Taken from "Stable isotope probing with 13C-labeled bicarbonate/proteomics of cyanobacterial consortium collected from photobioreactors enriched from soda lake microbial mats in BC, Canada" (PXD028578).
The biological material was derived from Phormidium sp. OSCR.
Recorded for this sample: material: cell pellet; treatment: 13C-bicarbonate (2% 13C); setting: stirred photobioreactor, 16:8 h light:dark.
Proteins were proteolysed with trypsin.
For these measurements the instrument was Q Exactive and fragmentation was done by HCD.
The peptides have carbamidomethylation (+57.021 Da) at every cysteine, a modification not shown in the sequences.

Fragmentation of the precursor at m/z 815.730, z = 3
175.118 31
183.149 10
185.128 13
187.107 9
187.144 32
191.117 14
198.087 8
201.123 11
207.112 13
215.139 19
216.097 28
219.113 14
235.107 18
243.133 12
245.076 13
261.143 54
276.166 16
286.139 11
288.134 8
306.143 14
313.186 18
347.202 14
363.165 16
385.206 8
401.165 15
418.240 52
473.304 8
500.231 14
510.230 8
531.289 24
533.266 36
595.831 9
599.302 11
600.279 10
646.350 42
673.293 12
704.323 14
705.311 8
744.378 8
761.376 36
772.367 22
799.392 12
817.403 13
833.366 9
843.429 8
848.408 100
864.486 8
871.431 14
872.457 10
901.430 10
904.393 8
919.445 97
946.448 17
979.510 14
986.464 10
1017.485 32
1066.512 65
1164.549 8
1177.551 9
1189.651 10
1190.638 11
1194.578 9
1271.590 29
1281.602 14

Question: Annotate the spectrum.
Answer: 175.12 = y1; 276.17 = y2; 347.20 = y3; 418.24 = y4; 533.27 = y5; 646.35 = y6; 761.38 = y7; 848.41 = y8; 919.45 = y9; 1066.51 = y10; 1194.58 = y11; 1281.60 = y12; 185.13 = b2; 313.19 = b3; 704.32 = b6; 817.40 = b7; 946.45 = b8; 1017.49 = b9; 1164.55 = b10; 901.43 = y9-H2O; 1177.55 = y11-NH3; 799.39 = b7-H2O; 191.12 = int(AF-CO); 198.09 = int(SQ-H2O); 207.11 = int(FS-CO); 215.14 = int(EL-CO); 216.10 = int(SQ); 219.11 = int(AF); 235.11 = int(FS); 243.13 = int(EL); 245.08 = int(DE); 288.13 = int(AFS-H2O); 306.14 = int(AFS); 363.17 = int(FSQ); 510.23 = int(FSQF)

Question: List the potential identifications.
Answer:
1) LAQFDELEAFSQFASDLDAATR - 0.90